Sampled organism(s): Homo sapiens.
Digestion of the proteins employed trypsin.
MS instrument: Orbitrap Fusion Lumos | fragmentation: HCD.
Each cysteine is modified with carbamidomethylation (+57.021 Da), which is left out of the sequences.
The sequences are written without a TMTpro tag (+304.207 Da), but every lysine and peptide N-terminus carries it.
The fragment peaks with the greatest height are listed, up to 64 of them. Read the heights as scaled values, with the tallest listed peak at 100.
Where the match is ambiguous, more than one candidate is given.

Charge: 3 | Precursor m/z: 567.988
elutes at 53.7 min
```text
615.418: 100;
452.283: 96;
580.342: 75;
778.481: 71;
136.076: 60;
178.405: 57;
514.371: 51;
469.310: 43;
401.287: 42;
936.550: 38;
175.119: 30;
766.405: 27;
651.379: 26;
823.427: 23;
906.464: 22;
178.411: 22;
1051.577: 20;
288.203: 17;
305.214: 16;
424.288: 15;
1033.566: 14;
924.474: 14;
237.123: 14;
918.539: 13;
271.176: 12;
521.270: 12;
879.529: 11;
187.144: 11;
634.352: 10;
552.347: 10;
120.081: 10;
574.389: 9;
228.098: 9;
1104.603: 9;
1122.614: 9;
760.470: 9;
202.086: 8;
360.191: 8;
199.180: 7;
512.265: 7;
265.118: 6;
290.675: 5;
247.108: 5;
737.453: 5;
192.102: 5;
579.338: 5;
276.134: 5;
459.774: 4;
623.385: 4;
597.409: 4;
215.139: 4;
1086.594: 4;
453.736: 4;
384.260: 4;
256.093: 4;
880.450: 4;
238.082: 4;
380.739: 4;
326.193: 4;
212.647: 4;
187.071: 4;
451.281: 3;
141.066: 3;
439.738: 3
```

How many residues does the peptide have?
12 residues long.

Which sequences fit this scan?
1. FQADGTYTLIIR | 99%

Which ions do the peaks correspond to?
175.119 is y1 | 288.203 is y2 | 401.287 is y3 | 514.371 is y4 | 615.418 is y5 | 778.481 is y6 | 879.529 is y7 | 936.550 is y8 | 1051.577 is y9 | 1122.614 is y10 | 452.283 is b1 | 580.342 is b2 | 651.379 is b3 | 766.405 is b4 | 823.427 is b5 | 924.474 is b6 | 271.176 is y2-NH3 | 384.260 is y3-NH3 | 597.409 is y5-H2O | 760.470 is y6-H2O | 380.739 is y6-H2O^2+ | 918.539 is y8-H2O | 459.774 is y8-H2O^2+ | 1033.566 is y9-H2O | 1104.603 is y10-H2O | 634.352 is b3-NH3 | 906.464 is b6-H2O | 424.288 is a1 | 552.347 is a2 | 623.385 is a3 | 187.071 is int(AD) | 187.144 is int(TL-CO) | 215.139 is int(TL) | 237.123 is int(TY-CO) | 247.108 is int(TY-H2O) | 265.118 is int(TY) | 120.081 is F immonium | 136.076 is Y immonium | 305.214 is cleaved tag

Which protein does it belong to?
26S proteasome non-ATPase regulatory subunit 3 (PSMD3, O43242), residues 386 to 397.

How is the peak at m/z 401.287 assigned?
The annotation at m/z 401.287 is y3, which stands for the last 3 residues (IIR), charge 1+.